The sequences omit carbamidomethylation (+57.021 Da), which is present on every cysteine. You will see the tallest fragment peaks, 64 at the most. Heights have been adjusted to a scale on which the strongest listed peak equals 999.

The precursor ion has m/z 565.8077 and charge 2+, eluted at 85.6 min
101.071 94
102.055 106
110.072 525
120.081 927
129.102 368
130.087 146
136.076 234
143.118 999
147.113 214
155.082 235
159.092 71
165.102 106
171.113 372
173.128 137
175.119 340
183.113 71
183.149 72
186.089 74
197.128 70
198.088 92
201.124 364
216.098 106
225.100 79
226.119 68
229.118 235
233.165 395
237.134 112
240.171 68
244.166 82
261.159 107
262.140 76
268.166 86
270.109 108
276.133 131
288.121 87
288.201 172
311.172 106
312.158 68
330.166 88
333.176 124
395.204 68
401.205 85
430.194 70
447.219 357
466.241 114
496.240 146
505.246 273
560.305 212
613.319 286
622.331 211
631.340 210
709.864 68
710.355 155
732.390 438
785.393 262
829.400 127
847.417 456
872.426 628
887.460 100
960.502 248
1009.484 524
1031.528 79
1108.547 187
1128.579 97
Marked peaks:
y1 147.11
y2 262.14
y3 333.18
y4 447.22
y5 560.31
y6 631.34
y7 732.39
y8 847.42
y9 960.50
b2 171.11
y1-H2O 129.10
y1-NH3 130.09
y4-NH3 430.19
y8-H2O 829.40
a2 143.12
int(DTA-H2O) 270.11
int(DTA) 288.12
int(LDT-H2O) 312.16
int(LDT) 330.17
int(LDTA) 401.21
Putative IDs:
1) GILDTAINADK - 0.99
Modified residues: none; Precursor mass error: +2.6 ppm; Share of listed intensity explained: 36%; Stretches of unproven order: G1-I2

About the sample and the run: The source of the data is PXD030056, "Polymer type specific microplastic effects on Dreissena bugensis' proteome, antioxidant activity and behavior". The sample material stems from Dreissena rostriformis bugensis. The sample: material: digestive gland. Proteins were proteolysed with trypsin. The experiment used Q Exactive HF-X as its mass spectrometer.